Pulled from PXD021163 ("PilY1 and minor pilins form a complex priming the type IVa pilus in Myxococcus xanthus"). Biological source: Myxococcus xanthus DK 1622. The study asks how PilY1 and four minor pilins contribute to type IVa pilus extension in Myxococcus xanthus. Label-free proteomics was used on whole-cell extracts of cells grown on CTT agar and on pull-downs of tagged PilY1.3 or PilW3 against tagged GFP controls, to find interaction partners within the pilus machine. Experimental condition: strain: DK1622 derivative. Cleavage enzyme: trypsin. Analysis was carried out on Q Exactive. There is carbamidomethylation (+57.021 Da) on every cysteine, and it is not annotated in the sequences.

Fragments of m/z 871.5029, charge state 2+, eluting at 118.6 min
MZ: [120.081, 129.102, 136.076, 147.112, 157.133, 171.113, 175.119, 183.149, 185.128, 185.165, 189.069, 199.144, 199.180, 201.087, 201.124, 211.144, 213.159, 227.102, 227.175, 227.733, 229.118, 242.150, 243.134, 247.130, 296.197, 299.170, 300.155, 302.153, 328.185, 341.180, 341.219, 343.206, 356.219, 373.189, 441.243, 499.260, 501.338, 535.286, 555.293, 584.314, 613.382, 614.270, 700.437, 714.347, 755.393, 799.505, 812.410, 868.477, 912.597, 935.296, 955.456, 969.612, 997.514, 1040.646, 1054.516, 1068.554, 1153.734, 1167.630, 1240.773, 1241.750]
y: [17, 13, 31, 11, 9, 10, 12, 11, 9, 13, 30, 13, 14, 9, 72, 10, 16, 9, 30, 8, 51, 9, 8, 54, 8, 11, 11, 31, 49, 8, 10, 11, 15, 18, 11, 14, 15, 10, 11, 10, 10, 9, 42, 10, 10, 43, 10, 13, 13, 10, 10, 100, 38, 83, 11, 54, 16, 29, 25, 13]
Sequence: GMLAESLAGIVAQQLIK
Conf.: high, 90%
Close rivals: -
Precursor error: +6.0 ppm | Matched intensity: 39% | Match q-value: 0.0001 | Observed mass: 1740.991 Da
Annotation:
147.11  y(1)
501.34  y(4)
700.44  y(6)
799.51  y(7)
912.60  y(8)
969.61  y(9)
1040.65  y(10)
1153.73  y(11)
1240.77  y(12)
189.07  b(2)
302.15  b(3)
373.19  b(4)
129.10  y(1)-H2O
812.41  b(9)-H2O
242.15  int. LAG
299.17  int. VAQ
341.22  int. AGIV
441.24  int. AQQL